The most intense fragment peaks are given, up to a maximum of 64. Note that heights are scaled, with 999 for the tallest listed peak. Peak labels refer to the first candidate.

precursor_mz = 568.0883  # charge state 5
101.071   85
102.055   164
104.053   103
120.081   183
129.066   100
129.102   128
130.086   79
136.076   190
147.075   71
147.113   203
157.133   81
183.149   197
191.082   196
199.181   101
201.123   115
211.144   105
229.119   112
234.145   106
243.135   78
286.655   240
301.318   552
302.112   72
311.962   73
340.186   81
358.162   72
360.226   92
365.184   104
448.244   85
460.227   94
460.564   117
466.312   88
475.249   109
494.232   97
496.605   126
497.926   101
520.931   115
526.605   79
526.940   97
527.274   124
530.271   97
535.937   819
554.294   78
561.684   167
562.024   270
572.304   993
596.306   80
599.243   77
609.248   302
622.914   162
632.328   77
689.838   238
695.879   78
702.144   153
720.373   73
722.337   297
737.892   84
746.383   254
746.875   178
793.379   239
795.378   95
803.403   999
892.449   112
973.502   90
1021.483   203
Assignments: 101.071: imm Q, 102.055: imm E, 104.053: imm M, 129.102: y1-H2O, 130.086: y1-NH3, 136.076: imm Y, 147.113: y1, 183.149: IP-CO internal, 201.123: DL-CO internal, 211.144: IP internal, 229.119: DL internal, 234.145: y2, 243.135: IE internal, 340.186: PIE internal, 358.162: IDE internal, 365.184: y3, 460.227: b11(3+), 460.564: b11(3+)+i, 466.312: b4, 494.232: y4, 497.926: b12(3+), 535.937: b13(3+), 609.248: y5, 632.328: b10(2+), 689.838: b11(2+), 722.337: y6, 746.383: b12(2+), 793.379: y7, 803.403: b13(2+), 892.449: y8, 1021.483: y9
Peptide call: RIPVMYQHHTDLNPIEVAIDEMSK, 99%
Calculated mass: 2835.4048 Da
Cleavages seen: 14 of 23
Protein: Dedicator of cytokinesis protein 9 (Dock9, Q8BIK4)
Location: 1920-1943
Neutral mass: 2835.405 Da

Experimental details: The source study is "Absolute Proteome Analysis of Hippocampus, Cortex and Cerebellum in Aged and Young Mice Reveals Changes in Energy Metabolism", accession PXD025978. In terms of species, the sample is from Mus musculus. The sample: strain: C57BL/10J; extract: SDS lysate, MED FASP LysC and trypsin digest. The proteins underwent trypsin digestion. Precursors were fragmented using HCD; instrument: Q Exactive HF.